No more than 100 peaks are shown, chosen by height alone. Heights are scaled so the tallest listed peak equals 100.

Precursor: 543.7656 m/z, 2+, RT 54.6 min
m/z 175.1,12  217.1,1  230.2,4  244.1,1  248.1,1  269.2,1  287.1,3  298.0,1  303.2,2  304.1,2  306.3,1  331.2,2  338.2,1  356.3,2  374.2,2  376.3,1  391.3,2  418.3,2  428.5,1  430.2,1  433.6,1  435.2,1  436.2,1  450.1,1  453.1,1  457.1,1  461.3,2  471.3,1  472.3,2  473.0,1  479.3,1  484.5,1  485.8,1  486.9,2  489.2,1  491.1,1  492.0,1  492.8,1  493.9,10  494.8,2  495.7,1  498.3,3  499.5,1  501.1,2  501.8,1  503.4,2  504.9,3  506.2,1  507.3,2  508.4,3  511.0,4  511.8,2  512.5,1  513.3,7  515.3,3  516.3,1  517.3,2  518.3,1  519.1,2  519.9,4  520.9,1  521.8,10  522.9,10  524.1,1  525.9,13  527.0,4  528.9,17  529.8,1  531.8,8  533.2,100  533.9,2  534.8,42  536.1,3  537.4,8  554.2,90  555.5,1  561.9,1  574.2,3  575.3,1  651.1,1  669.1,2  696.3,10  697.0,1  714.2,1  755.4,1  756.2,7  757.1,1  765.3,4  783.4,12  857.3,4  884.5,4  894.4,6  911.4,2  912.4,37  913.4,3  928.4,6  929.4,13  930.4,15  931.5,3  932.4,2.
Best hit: (tmt)-TSDYSER
Chance of being right: 99%
Elemental formula: C42[13C]4H72N11[15N]O18; Calculated monoisotopic mass: 1085.5192 Da; Matched intensity: 60%; Cleavages seen: 6 of 6; Neutral mass: 1085.517 Da
Fragment annotation:
175.1,y1+
287.1,y2-NH3+
304.1,y2+
331.2,b1+
374.2,y3-NH3+
418.3,b2+
515.3,b3-H2O+
533.2,b3+
534.8,precursor-H2O++
536.1,y4-H2O+
554.2,y4+
696.3,b4+
756.2,y6+
757.1,y6+ 13C
765.3,b5-H2O+
783.4,b5+
894.4,b6-H2O+
912.4,b6+
913.4,b6+ 13C

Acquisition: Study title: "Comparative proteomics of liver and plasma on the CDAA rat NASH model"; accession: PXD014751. Sample: Rattus norvegicus. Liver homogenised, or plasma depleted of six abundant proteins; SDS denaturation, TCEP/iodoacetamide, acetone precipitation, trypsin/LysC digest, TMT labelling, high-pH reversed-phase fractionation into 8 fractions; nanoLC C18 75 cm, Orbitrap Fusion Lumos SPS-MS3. Cleavage enzyme: trypsin. Spectra were acquired by CID fragmentation; the instrument was Orbitrap Fusion Lumos. Fragment tolerance: 0.5 m/z.